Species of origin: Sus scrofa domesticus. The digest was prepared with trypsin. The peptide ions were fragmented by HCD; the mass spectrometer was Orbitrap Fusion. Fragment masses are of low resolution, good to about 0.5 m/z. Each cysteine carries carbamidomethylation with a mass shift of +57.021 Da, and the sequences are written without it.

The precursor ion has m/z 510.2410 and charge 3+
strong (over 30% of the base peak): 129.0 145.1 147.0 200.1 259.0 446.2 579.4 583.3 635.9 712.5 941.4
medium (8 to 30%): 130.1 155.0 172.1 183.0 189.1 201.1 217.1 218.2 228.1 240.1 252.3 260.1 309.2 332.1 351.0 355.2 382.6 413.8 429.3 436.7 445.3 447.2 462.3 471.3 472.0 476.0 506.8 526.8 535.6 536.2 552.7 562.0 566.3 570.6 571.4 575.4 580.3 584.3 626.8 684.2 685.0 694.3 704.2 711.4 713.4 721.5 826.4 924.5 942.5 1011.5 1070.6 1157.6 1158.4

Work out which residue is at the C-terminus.
It is lysine (K).

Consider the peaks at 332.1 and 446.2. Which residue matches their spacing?
Spacing 114.1 -> asparagine (N), residue mass 114.0.

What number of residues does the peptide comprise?
14 residues in total.

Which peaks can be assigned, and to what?
y1-H2O 129.0, b2 145.1, y1 147.0, y2-H2O 200.1, b3 259.0, y3 332.1, y7++ 413.8, y4 446.2, y4 M+1 447.2, y8-H2O++ or y12+++ 462.3, y8++ 471.3, y9++ 536.2, y5-NH3 566.3, y10++ 579.4, y5 583.3, y5 M+1 584.3, y11++ 635.9, y6-NH3 694.3, y6 711.4, y13-H2O++ 712.5, y13++ 721.5, y7 826.4, y8 941.4, y8 M+1 942.5, y10 1157.6

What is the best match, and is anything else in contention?
SGNLSEDDKHNNAK (confidence 0.99)

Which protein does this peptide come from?
Plastin-3 (PLS3, A0A4X1V9E1), residues 583 to 596; it is shared, with other genes numbering 3.

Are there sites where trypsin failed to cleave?
n = 1; after K9.